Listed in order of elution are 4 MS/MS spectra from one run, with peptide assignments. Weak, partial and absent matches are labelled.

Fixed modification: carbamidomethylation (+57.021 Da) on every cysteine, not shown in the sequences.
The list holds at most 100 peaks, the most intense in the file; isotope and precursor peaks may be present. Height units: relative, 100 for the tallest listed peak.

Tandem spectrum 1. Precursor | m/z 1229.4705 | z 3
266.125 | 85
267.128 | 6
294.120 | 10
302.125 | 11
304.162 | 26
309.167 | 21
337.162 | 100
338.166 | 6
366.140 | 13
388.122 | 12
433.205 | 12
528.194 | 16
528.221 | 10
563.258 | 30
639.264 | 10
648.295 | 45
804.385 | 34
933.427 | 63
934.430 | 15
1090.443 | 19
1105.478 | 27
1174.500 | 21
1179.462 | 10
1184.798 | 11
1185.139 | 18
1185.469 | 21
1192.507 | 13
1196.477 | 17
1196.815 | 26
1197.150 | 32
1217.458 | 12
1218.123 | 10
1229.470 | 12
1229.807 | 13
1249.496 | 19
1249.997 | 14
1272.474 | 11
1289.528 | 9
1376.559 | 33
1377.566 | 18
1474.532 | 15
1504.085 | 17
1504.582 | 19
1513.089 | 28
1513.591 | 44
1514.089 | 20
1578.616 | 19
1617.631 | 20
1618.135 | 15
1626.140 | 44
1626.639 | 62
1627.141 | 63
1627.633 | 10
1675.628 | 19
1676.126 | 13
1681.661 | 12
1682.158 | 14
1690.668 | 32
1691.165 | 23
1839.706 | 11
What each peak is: y2 at 304.162; y3 at 433.205; y5 at 648.295; y7 at 804.385; y8 at 933.427; y10 at 1105.478; y11 at 1272.474; y13 at 1474.532; b3 at 266.125; b4 at 337.162; b6 at 563.258; b11 at 1090.443; y11-H3PO4 at 1174.500; y12-H3PO4 at 1289.528; y13-H3PO4 at 1376.559; y15-H3PO4 at 1578.616; y18-H3PO4 at 1839.706; y24-H3PO4²⁺ at 1249.496; y29-H3PO4²⁺ at 1513.089; y31-H3PO4²⁺ at 1626.140; a4 at 309.167; precursor-H3PO4³⁺ at 1196.477; PEGED internal at 528.194; PEPEGE internal at 639.264; b3 13C at 267.128; b4 13C at 338.166; y8 13C at 934.430; precursor-H3PO4³⁺ 13C at 1196.815; precursor-H3PO4³⁺ 13C2 at 1197.150; y24-H3PO4²⁺ 13C at 1249.997; y13-H3PO4 13C at 1377.566; y29-H3PO4²⁺ 13C at 1513.591; y29-H3PO4²⁺ 13C2 at 1514.089; y31-H3PO4²⁺ 13C at 1626.639; y31-H3PO4²⁺ 13C2 at 1627.141; y31-H3PO4²⁺ 13C3 at 1627.633
Candidates, best first: {"AHGAPEPEGEDEKSGPCSSSSDSDS(+79.97)GDEGVSQEER picked at isotope +1": "very likely, 85%", "AHGAPEPEGEDEKSGPCSSSSDS(+79.97)DSGDEGVSQEER picked at isotope +1": "long shot, 5%"}
The doubt is over which residue is modified.
PTMs: phosphorylation on S25; Share of listed intensity explained: 74%

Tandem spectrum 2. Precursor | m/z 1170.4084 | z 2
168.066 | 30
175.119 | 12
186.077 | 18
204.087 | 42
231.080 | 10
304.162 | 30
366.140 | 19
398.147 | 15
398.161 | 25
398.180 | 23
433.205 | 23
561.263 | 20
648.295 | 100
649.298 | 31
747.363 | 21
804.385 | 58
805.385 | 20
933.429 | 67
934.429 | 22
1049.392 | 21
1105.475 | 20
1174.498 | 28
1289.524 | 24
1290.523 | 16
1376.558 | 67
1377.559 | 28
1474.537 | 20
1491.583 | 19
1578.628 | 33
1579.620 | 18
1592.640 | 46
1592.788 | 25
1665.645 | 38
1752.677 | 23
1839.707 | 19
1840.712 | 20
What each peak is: y1 at 175.119; y2 at 304.162; y3 at 433.205; y4 at 561.263; y5 at 648.295; y6 at 747.363; y7 at 804.385; y8 at 933.429; y10 at 1105.475; y13 at 1474.537; y11-H3PO4 at 1174.498; y12-H3PO4 at 1289.524; y13-H3PO4 at 1376.558; y14-H3PO4 at 1491.583; y15-H3PO4 at 1578.628; y16-H3PO4 at 1665.645; y17-H3PO4 at 1752.677; y18-H3PO4 at 1839.707; y5 13C at 649.298; y7 13C at 805.385; y8 13C at 934.429; y12-H3PO4 13C at 1290.523; y13-H3PO4 13C at 1377.559; y15-H3PO4 13C at 1579.620; y18-H3PO4 13C at 1840.712
Candidates, best first: {"SGPCSSSSDSDS(+79.97)GDEGVSQEER picked at isotope +1": "very likely, 90%"}
PTMs: phosphorylation on S12; Share of listed intensity explained: 74%

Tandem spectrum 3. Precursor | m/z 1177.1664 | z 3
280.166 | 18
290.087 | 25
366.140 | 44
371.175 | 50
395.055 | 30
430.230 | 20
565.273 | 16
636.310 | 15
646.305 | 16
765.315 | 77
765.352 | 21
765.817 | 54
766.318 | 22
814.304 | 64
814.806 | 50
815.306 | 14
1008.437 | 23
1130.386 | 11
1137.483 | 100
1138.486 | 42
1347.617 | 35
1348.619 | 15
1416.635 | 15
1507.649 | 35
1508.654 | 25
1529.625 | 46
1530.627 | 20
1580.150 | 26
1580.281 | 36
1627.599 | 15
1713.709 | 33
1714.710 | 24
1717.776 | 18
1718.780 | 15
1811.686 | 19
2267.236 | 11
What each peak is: y4 at 430.230; y6 at 646.305; y10 at 1130.386; y15 at 1627.599; y15²⁺ at 814.304; y17 at 1811.686; b6 at 565.273; b7 at 636.310; b8 at 765.352; b10 at 1008.437; b11 at 1137.483; b13 at 1347.617; b14 at 1507.649; b16 at 1717.776; y15-H3PO4 at 1529.625; y15-H3PO4²⁺ at 765.315; y17-H3PO4 at 1713.709; PLC internal at 371.175; y15-H3PO4²⁺ 13C at 765.817; y15-H3PO4²⁺ 13C2 at 766.318; y15²⁺ 13C at 814.806; y15²⁺ 13C2 at 815.306; b11 13C at 1138.486; b13 13C at 1348.619; b14 13C at 1508.654; y15-H3PO4 13C at 1530.627; y17-H3PO4 13C at 1714.710; b16 13C at 1718.780
Candidates, best first: {"AGADIHAENEEPLCPLPSPPTSDSDS(+79.97)DSEGPEK picked at isotope +1": "toss-up, 40%", "AGADIHAENEEPLCPLPSPPTSDS(+79.97)DSDSEGPEK picked at isotope +1": "toss-up, 40%"}
The doubt is over which residue is modified.

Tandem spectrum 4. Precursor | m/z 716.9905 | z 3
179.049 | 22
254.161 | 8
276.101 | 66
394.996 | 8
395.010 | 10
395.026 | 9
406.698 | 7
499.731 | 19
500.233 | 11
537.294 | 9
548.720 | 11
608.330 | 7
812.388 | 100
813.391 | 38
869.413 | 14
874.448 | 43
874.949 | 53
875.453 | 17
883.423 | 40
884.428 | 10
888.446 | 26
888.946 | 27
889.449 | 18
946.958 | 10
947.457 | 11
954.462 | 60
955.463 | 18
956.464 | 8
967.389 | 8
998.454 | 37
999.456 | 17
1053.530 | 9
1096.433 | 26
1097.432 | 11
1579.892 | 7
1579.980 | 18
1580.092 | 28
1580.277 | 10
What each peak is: y1 at 179.049; y2 at 276.101; y6 at 812.388; y6²⁺ at 406.698; y7 at 883.423; y8 at 954.462; y9 at 1053.530; b8 at 967.389; b9 at 1096.433; b9²⁺ at 548.720; y16-H3PO4²⁺ at 946.958; b8-H3PO4 at 869.413; b9-H3PO4 at 998.454; b9-H3PO4²⁺ at 499.731; b16-H3PO4²⁺ at 888.446; PR internal at 254.161; PRPW internal at 537.294; b9-H3PO4²⁺ 13C at 500.233; y6 13C at 813.391; y7 13C at 884.428; b16-H3PO4²⁺ 13C at 888.946; b16-H3PO4²⁺ 13C2 at 889.449; y16-H3PO4²⁺ 13C at 947.457; y8 13C at 955.463; y8 13C2 at 956.464; b9-H3PO4 13C at 999.456; b9 13C at 1097.432
Candidates, best first: {"SAS(+79.97)QDRLEEVAAPRPWPC": "likely, 70%", "S(+79.97)ASQDRLEEVAAPRPWPC": "long shot, 15%"}
The doubt is over which residue is modified.

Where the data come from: In terms of species, the sample is from Homo sapiens. Recorded for this sample: strain: U2OS; material: cells; genotype: stable HA-RelA expression; treatment: etoposide; dose: 50 µM; time: 120 min; medium: DMEM with 10% FBS; extract: anti-HA RelA immunoprecipitation, TiO2 phosphopeptide enrichment. The digesting enzyme was trypsin. Note that the data were acquired on Q Exactive HF with HCD fragmentation.